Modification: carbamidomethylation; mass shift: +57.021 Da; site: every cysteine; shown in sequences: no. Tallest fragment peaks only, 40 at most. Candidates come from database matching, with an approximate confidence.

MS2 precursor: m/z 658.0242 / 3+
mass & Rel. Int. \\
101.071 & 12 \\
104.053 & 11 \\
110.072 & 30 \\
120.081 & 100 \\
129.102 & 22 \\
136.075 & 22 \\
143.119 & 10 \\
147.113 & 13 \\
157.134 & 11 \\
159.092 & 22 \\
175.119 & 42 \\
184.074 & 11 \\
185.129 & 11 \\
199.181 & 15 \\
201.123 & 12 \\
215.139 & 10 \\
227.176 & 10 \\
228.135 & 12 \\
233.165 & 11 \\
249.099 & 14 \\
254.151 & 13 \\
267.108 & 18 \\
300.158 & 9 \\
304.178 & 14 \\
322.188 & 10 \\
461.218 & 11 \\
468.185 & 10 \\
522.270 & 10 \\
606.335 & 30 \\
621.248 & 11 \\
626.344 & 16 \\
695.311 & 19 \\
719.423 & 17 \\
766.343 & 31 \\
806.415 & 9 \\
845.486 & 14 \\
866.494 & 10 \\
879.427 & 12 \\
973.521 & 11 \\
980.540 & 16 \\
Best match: HENSINAILNFLANVFR - fairly confident
Modifications: none | Elemental formula: C89H138N26O25 | Theoretical neutral mass: 1971.0326 Da | Precursor error: +9.2 ppm | Cleavages seen: 11 of 16 | From protein: Heat-shock transcription factor-1 (hsf-1, Q7SBY0) | Residues: 359-375 | Protein's organism: Neurospora crassa | Stretches of unproven order: H1-E2, N3-S4, I5-N6, A13-V15
Matched peaks: 120.081: F immonium | 175.119: y1+ | 766.343: b7+ | 110.072: H immonium | 606.335: y5+ | 695.311: b6+ | 267.108: b2+ | 719.423: y6+ | 980.540: y8+ | 199.181: int. IL-CO | 249.099: b2-H2O+ | 304.178: y2-H2O+ | 228.135: int. IN | 879.427: b8+ | 201.123: int. SI | 185.129: int. AI | 157.134: int. AI-CO | 866.494: y7+ | 227.176: int. IL | 322.188: y2+ | 468.185: b4+

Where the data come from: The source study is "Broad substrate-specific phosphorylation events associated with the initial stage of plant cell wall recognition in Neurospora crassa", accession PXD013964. The sample material stems from Neurospora crassa. Peptides were produced with trypsin as the protease. The measurements were made on Q Exactive.